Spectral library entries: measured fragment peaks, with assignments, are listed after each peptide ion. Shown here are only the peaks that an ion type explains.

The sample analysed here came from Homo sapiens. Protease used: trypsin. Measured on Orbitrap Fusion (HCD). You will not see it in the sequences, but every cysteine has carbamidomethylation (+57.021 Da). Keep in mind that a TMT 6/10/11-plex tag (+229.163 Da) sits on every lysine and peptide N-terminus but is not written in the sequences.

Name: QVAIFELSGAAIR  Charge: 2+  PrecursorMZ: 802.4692
120.081 47 imm(F)
175.119 25 y1+
230.170 100 intact tag
358.228 25 b1+
457.297 11 b2+
528.336 14 b3+
641.420 14 b4+
917.531 12 b6+
963.531 14 y9+
1147.645 19 y11+
1246.717 20 y12+
Certainty: 99%

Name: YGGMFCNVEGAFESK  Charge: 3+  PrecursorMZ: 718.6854
120.081 67 imm(F)
133.043 23 imm(C(cam))
230.170 28 intact tag
249.123 8 internal FE-CO
275.081 21 internal CN
277.119 7 internal FE
376.276 45 y1+
463.308 93 y2+
507.277 15 b3+
574.340 10 y3-H2O+
592.351 73 y3+
610.323 13 a4+
638.318 100 b4+
739.420 74 y4+
757.391 11 a5+
785.386 90 b5+
810.455 17 y5+
867.479 70 y6+
917.422 11 a6+
945.418 43 b6+
978.510 13 y7-H2O+
996.520 50 y7+
1031.463 9 a7+
1059.460 77 b7+
1158.527 14 b8+
1287.574 7 b9+
1288.573 8 b9+ iso1
1344.593 8 b10+
Certainty: 99%

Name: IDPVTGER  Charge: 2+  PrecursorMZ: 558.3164
158.092 5 y1-NH3+
175.119 24 y1+
230.170 30 intact tag
315.259 7 a1+
343.254 9 b1+
445.204 5 y4-NH3+
458.281 78 b2+
537.326 69 b3-H2O+
549.311 6 parent-H2O++
555.335 5 b3+
654.404 11 b4+
658.352 100 y6+
773.380 8 y7+
941.516 9 b7+
Certainty: 99%